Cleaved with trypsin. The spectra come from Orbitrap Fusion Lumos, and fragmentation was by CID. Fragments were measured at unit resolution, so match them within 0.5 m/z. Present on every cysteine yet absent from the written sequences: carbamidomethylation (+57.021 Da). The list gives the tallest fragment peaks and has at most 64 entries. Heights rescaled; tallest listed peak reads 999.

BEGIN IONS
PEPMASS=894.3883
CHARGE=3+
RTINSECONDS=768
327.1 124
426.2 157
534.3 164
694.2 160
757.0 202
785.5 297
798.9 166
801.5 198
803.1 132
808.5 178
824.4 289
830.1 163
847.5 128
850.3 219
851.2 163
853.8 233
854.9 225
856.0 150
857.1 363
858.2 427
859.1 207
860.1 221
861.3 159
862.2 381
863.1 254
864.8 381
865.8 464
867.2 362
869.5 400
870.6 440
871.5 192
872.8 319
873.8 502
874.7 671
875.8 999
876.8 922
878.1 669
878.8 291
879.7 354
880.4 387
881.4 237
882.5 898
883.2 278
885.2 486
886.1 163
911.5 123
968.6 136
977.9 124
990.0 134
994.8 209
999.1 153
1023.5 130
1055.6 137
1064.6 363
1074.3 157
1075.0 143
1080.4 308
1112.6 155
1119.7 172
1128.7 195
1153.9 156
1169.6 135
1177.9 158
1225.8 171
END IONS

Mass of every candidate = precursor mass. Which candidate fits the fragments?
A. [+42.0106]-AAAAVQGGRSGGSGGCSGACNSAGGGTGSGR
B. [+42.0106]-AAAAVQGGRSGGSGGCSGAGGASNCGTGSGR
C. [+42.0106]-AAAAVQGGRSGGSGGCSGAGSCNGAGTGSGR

Best fit: B

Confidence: very high, 98%
Matched peaks: 534.3 is y_6 | 694.2 is y_7 | 808.5 is y_8 | 1023.5 is y_11 | 1080.4 is y_12 | 785.5 is y_18 2+ | 1064.6 is y_25 2+ | 1128.7 is y_26 2+ | 1177.9 is y_27 2+ | 327.1 is b_4 | 426.2 is b_5 | 824.4 is b_9 | 911.5 is b_10 | 968.6 is b_11 | 1112.6 is b_13 | 1169.6 is b_14 | 801.5 is b_19 2+ | 830.1 is b_20 2+ | 858.2 is b_21 2+ | 994.8 is b_24 2+ | 1074.3 is b_25 2+ | 1153.9 is b_27 2+ | 1225.8 is b_29 2+ | 757.0 is y_17 2+ or b_18-H2O 2+ | 857.1 is y_30 3+ or y_20 2+